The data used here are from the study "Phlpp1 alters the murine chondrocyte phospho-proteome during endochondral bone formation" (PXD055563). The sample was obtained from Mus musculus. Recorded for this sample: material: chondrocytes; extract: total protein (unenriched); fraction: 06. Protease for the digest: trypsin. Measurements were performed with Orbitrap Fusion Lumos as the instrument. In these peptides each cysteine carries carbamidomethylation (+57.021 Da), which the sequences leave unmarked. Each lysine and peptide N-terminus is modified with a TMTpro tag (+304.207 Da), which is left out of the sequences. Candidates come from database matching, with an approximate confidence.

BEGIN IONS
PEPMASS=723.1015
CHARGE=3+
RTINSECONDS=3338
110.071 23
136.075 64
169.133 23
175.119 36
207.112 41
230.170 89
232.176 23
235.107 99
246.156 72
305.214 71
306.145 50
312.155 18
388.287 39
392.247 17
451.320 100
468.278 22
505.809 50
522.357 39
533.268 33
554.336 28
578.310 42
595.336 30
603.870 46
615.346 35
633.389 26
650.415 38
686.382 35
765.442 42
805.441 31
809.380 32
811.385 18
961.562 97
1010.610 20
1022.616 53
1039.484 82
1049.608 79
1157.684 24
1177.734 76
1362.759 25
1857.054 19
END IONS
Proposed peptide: SGEKPVPVDQAK
Probability: 0.99
PTMs: only the fixed ones
Molecular formula: C78[13C]21H166N18[15N]6O28
Theoretical neutral mass: 2166.2830 Da
Mass error: -0.2 ppm
Backbone bonds with an ion: 9 of 11
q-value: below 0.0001
Organism: Mus musculus
Observed mass: 2166.283 Da
Order not fixed by the main ion series: G2-E3, P7-V8
Assigned peaks:
ion	m/z
cleaved tag	305.214
int PVD	312.155
b1	392.247
y1	451.320
b4^2	505.809
y2	522.357
b5^2	554.336
b3	578.310
b6^2	603.870
y3-NH3	633.389
y3	650.415
y4	765.442
y6	961.562
b4	1010.610
y8	1157.684